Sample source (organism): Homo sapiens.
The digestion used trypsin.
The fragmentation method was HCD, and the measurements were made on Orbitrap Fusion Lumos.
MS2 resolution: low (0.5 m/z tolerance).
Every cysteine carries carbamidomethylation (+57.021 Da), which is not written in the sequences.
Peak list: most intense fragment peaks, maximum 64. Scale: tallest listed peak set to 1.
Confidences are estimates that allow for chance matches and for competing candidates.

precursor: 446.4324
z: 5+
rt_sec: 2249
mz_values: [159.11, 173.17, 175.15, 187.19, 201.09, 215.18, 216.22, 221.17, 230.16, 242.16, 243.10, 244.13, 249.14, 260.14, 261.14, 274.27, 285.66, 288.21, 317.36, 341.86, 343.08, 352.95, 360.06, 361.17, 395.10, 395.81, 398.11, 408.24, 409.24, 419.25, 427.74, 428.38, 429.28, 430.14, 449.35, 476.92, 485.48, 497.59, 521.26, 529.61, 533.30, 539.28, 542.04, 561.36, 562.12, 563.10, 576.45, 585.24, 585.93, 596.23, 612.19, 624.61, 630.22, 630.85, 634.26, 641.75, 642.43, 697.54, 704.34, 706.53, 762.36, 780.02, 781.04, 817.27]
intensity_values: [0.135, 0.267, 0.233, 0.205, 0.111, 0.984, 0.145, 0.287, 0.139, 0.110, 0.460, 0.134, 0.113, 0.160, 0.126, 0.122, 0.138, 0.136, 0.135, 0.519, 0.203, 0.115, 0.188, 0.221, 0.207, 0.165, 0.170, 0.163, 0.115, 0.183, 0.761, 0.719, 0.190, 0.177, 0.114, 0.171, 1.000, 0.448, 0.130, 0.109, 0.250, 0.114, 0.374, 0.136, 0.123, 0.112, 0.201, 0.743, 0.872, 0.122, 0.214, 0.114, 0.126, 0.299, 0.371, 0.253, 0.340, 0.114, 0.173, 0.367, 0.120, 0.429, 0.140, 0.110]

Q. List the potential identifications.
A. LEPSDKFEISIDGDRHTLR
Conf.: confident

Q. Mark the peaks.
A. 175.15 is y1; 288.21 is y2; 341.86 is y5(2+); 427.74 is y7(2+); 485.48 is y8(2+); 585.24 is y10(2+); 428.38 is y11(3+); 706.53 is y12(2+); 780.02 is y13(2+); 243.10 is b2; 817.27 is b7; 215.18 is a2; 542.04 is y9(2+) or b5

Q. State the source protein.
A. Titin (TTN, Q8WZ42), residues 9624 to 9642.

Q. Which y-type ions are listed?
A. y1, y2, y5, y7, y8, y10, y11, y12 and y13.

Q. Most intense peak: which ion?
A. The peak at m/z 485.48 belongs to y8(2+), i.e. the last 8 residues (DGDRHTLR), charge 2+.